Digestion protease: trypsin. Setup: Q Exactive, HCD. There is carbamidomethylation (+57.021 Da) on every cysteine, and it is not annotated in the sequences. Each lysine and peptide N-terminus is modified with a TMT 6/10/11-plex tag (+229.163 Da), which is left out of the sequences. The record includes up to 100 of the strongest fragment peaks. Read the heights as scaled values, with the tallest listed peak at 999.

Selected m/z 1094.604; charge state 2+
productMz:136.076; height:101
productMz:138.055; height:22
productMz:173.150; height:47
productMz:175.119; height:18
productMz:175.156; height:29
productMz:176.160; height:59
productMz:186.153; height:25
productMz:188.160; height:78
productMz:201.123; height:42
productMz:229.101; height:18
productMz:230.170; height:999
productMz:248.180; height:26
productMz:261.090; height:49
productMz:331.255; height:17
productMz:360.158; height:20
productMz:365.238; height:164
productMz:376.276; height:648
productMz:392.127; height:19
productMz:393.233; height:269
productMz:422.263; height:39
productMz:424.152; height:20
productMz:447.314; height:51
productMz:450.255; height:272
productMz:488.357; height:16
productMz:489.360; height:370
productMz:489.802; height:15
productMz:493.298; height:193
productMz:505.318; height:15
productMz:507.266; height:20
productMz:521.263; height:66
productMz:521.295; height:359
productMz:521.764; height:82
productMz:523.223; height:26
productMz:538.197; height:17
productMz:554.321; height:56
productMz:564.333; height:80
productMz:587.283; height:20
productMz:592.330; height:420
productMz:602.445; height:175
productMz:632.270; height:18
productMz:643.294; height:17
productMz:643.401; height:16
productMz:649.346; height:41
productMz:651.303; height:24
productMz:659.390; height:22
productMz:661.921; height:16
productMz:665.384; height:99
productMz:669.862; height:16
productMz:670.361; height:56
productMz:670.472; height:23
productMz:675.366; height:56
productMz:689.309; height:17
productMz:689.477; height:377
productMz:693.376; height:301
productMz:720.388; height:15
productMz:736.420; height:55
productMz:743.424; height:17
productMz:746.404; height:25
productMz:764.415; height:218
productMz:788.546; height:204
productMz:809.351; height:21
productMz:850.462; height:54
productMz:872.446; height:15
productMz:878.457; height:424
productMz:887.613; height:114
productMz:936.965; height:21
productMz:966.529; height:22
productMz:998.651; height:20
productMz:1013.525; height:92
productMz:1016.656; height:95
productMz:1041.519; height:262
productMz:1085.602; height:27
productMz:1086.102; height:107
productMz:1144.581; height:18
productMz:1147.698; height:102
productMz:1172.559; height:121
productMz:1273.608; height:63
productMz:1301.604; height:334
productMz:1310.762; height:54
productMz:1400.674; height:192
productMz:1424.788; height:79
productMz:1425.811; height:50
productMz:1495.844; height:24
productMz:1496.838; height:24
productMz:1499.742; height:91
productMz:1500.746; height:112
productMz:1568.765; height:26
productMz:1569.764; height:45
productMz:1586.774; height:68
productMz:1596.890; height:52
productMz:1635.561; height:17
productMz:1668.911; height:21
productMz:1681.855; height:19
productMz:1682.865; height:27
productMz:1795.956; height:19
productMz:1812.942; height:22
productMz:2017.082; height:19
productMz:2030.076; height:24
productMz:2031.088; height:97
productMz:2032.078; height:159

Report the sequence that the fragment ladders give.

For the precursor at m/z 1094.604 in charge state 2+, the neutral mass is 2187.193 Da.

The y series is read from the C-terminus and starts from water plus a proton (19.018):
y1 376.276: +357.258 = K(+229.16)
y2 489.360: +113.084 = L/I
y3 602.445: +113.085 = L/I
y4 689.477: +87.032 = S
y5 788.546: +99.069 = V
y6 887.613: +99.067 = V
y7 1016.656: +129.043 = E
y8 1147.698: +131.042 = M
y9 1310.762: +163.064 = Y
y11 1495.844: +185.082 = tentatively A + N, or G + Q, order unknown
y12 1596.890: +101.046 = T
Last y -> MH+ (whole peptide): 591.31 = unidentified residues

b series, read from the N-terminus, beginning at a proton (1.007):
b1 393.233: +392.226 = Y with the terminal +229.16
b2 450.255: +57.022 = G
b3 521.295: +71.040 = A
b4 592.330: +71.035 = A
b5 693.376: +101.046 = T
b6 764.415: +71.039 = A
b7 878.457: +114.042 = N
b8 1041.519: +163.062 = Y
b9 1172.559: +131.040 = M
b10 1301.604: +129.045 = E
b11 1400.674: +99.070 = V
b12 1499.742: +99.068 = V
b13 1586.774: +87.032 = S
b15 1812.942: +226.168 = perhaps L/I + L/I
Between the last b ion and the whole peptide (MH+ - H2O): 357.25 = K(+229.16)

The matched sequence, YGAATANYMEVVSLLK, has a theoretical mass of 2187.202 Da. The mass differences alone cannot distinguish L from I.

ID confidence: 99%
Fragment ions: 136.076 is imm(Y); 201.123 is int(SL); 230.170 is tag ion; 261.090 is int(ME); 360.158 is int(MEV); 365.238 is a1; 376.276 is y1; 393.233 is b1; 422.263 is a2; 424.152 is int(YME); 450.255 is b2; 489.360 is y2; 493.298 is a3; 521.295 is b3; 523.223 is int(YMEV); 538.197 is int(NYME); 564.333 is a4; 592.330 is b4; 602.445 is y3; 665.384 is a5; 675.366 is b5-H2O; 689.477 is y4; 693.376 is b5; 736.420 is a6; 746.404 is b6-H2O; 764.415 is b6; 788.546 is y5; 850.462 is a7; 878.457 is b7; 887.613 is y6; 998.651 is y7-H2O; 1013.525 is a8; 1016.656 is y7; 1041.519 is b8; 1085.602 is precursor-H2O++; 1086.102 is precursor-NH3++; 1147.698 is y8; 1172.559 is b9; 1273.608 is a10; 1301.604 is b10; 1310.762 is y9; 1400.674 is b11; 1495.844 is y11; 1496.838 is y11 M+1; 1499.742 is b12; 1500.746 is b12 M+1; 1568.765 is b13-H2O; 1569.764 is b13-H2O M+1; 1586.774 is b13; 1596.890 is y12; 1681.855 is b14-H2O; 1682.865 is b14-H2O M+1; 1812.942 is b15